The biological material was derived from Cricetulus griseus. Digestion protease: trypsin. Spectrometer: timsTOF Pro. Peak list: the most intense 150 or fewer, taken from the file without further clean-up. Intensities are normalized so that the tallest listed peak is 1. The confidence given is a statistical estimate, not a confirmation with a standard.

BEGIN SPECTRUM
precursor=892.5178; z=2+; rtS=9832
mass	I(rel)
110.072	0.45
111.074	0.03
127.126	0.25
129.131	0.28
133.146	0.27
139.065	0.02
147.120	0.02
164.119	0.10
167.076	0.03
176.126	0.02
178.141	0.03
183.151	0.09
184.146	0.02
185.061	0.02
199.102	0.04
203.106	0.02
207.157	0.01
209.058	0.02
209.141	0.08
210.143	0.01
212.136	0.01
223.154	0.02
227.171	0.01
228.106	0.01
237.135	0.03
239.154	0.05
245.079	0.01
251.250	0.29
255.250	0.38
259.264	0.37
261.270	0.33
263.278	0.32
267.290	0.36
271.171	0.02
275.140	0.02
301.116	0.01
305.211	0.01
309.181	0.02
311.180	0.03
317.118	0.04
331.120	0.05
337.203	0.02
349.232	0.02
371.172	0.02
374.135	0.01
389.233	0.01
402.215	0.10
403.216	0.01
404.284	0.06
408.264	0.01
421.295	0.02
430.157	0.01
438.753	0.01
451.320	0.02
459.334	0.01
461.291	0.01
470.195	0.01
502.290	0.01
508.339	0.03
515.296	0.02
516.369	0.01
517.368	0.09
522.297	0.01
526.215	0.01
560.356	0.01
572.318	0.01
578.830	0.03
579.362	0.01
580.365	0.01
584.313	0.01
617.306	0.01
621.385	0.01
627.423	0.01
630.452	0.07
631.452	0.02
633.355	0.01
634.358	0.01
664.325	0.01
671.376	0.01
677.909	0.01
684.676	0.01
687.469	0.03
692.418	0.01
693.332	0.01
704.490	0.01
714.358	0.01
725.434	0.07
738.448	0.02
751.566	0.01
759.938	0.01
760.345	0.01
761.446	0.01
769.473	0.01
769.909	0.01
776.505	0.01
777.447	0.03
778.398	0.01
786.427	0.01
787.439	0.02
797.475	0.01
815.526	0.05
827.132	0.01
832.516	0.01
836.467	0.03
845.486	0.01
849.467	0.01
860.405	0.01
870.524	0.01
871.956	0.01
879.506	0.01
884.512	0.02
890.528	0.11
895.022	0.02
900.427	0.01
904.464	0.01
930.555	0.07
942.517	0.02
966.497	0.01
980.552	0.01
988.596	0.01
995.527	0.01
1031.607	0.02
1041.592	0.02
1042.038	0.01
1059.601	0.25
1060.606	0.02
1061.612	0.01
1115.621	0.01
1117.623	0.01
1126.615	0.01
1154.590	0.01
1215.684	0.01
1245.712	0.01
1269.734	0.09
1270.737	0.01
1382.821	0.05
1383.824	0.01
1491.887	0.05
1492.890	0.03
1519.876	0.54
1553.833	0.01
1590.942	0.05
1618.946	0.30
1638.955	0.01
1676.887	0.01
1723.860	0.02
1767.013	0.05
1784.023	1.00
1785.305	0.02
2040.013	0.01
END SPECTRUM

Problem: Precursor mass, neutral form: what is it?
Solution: That works out to 1783.021 Da: (m/z − 1.00728) × 2.

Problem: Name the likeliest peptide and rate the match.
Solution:
#1 (+304.21)-VLLGQDEPLIHVF	firm

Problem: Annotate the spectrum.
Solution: y(3) 402.215 | y(4) 515.296 | y(6) 725.434 | y(10) 1154.590 | b(1) 404.284 | b(2) 517.368 | b(3) 630.452 | b(4) 687.469 | b(5) 815.526 | b(6) 930.555 | b(7) 1059.601 | b(9) 1269.734 | b(10) 1382.821 | b(11) 1519.876 | b(12) 1618.946 | y(7)-H2O 836.467 | b(7)-H2O 1041.592 | a(7) 1031.607 | a(11) 1491.887 | parent 1784.023 | internal GQD 301.116 | internal GQDE 430.157 | internal PLIHV 560.356 | imm. H 110.072 | reporter ion 127.126 | reporter ion 129.131 | reporter ion 133.146 | imm. H M+1 111.074 | y(3) M+1 403.216 | b(3) M+1 631.452 | b(7) M+1 1060.606 | b(7) M+2 1061.612 | b(9) M+1 1270.737 | b(10) M+1 1383.824 | a(11) M+1 1492.890

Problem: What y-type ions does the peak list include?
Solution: y3, y4, y6 and y10.

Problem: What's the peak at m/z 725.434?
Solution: What appears at m/z 725.434 is y(6), namely the last 6 residues (PLIHVF), charge 1+.

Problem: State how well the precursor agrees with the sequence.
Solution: With a calculated m/z of 892.5175, the error comes to +0.3 ppm.

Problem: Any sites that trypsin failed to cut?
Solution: It has none.